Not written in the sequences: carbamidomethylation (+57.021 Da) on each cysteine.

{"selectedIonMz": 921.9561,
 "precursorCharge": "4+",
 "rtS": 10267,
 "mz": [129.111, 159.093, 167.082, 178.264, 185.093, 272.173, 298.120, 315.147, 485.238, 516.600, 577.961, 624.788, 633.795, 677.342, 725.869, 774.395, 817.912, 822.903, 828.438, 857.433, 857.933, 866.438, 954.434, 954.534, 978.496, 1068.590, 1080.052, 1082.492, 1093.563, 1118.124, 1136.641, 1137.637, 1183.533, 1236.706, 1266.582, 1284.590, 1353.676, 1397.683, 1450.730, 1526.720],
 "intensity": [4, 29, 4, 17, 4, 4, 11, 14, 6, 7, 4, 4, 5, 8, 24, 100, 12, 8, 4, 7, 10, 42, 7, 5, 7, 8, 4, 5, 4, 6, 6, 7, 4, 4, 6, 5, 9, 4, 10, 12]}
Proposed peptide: IAGENPWGEGATTLEWQLPSPPPYHQWEQLPR
P(correct): 90%
Elemental formula: C170H242N44O49 | Theoretical neutral mass: 3683.7797 Da | Explained intensity: 80% | From protein: Cytochrome c oxidase subunit 1 (ctaD, Q2KBM2) | Protein positions: 533-564 | Neutral mass: 3683.795 Da
Peak annotations:
m/z 159.093: immonium W
m/z 167.082: internal PS-H2O
m/z 185.093: internal PS
m/z 272.173: y2
m/z 315.147: internal WQ
m/z 485.238: b5
m/z 516.600: y12+++
m/z 577.961: y14+++
m/z 677.342: y10++
m/z 725.869: y11++
m/z 774.395: y12++
m/z 817.912: y13++
m/z 828.438: y6
m/z 857.433: y14-H2O++
m/z 857.933: y14-NH3++
m/z 866.438: y14++
m/z 954.434: b9
m/z 978.496: y16-NH3++
m/z 1080.052: y17++
m/z 1082.492: b11
m/z 1093.563: y8
m/z 1266.582: b13-H2O
m/z 1284.590: b13
m/z 1353.676: y10
m/z 1397.683: b14
m/z 1450.730: y11
m/z 1526.720: b15

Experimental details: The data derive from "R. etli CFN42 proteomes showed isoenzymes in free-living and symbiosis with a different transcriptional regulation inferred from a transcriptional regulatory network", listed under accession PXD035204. Source species: Rhizobium etli CFN 42. The peptides come from proteins digested with trypsin. Fragmentation: HCD; instrument: LTQ.